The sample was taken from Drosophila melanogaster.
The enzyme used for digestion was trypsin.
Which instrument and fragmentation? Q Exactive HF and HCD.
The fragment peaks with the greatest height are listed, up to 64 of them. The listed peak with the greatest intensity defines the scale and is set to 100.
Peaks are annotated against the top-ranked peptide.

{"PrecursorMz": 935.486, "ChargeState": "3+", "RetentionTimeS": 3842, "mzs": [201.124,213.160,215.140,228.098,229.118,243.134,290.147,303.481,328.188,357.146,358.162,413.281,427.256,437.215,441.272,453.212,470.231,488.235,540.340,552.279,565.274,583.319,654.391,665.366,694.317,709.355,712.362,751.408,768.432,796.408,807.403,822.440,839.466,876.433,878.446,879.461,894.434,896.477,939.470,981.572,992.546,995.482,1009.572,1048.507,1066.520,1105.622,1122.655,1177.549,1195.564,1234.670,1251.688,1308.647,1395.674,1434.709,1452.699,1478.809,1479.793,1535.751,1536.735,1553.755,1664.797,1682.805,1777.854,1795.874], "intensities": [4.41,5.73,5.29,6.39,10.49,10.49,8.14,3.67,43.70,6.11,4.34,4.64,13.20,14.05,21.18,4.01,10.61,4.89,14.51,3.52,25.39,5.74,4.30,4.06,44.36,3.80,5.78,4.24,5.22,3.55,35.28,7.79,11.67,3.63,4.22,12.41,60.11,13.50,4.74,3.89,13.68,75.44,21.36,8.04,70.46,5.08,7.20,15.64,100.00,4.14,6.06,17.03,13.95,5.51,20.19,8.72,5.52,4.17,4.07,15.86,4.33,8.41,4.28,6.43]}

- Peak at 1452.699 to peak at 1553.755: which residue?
  The spacing of 101.056 matches threonine (T), whose residue mass is 101.048.

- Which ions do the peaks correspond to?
  290.147 y(2)+ +DR, 437.215 y(3)+ +F, 565.274 y(4)+ +Q, 694.317 y(5)+ +E, 807.403 y(6)+ +L, 894.434 y(7)+ +S, 995.482 y(8)+ +T, 1066.520 y(9)+ +A, 1195.564 y(10)+ +E, 1308.647 y(11)+ +I, 1395.674 y(12)+ +S, 1452.699 y(13)+ +G, 1553.755 y(14)+ +T, 1682.805 y(15)+ +E, 1795.874 y(16)+ +L, 229.118 b(2)+ +ID, 328.188 b(3)+ +V, 441.272 b(4)+ +L, 540.340 b(5)+ +V, 768.432 b(7)+ +NN, 839.466 b(8)+ +A, 1009.572 b(10)+ +GI, 1122.655 b(11)+ +L, 1251.688 b(12)+ +E, 1048.507 y(9)-H2O+, 1177.549 y(10)-H2O+, 1535.751 y(14)-H2O+, 1536.735 y(14)-NH3+, 1777.854 y(16)-H2O+, 751.408 b(7)-NH3+, 822.440 b(8)-NH3+, 879.461 b(9)-NH3+, 992.546 b(10)-NH3+, 1105.622 b(11)-NH3+, 1234.670 b(12)-NH3+, 201.124 a(2)+, 981.572 a(10)+, 213.160 int VL, 215.140 int LE-CO, 243.134 int LE, 427.256 int DVLV

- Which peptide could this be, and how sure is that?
  1. IDVLVNNAGILETGSIEATSLEQFDR, 99%

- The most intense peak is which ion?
  mz=1195.564; ion=y(10)+; description=the last 10 residues (EATSLEQFDR), charge 1+

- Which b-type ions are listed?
  b2, b3, b4, b5, b7, b8, b10, b11 and b12.

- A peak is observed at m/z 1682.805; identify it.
  m/z 1682.805 is identified as y(15)+, representing the last 15 residues (ETGSIEATSLEQFDR), charge 1+.

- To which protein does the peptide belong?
  LD44221p (CG11005, Q8SX57), residues 85 to 110.